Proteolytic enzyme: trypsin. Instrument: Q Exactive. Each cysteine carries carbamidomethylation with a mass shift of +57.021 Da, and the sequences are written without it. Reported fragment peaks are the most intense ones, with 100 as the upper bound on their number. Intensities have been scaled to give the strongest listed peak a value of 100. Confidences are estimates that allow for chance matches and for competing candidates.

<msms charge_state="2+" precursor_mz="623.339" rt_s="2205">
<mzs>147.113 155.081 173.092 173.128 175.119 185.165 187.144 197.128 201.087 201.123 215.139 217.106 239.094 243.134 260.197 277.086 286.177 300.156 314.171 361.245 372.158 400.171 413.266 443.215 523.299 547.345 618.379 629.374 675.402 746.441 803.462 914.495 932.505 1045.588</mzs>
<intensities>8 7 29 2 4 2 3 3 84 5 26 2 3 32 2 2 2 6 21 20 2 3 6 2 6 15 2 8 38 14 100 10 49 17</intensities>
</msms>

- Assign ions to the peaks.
  y9 803.462; b2 201.087; y10 932.505; y7 675.402; Q(deam)L internal 243.134; a2 173.092; Q(deam)L-CO internal 215.139; b3 314.171; y11 1045.588; y5 547.345; y8 746.441; y10-H2O 914.495; y1 147.113; LEG internal 300.156; y11 2+ 523.299; TV internal 201.123; y2 260.197; TV-CO internal 173.128; b4 443.215; y6 618.379; a3 286.177

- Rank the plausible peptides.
  AQ(deam)LEGAGATVSLK (prob. 98%)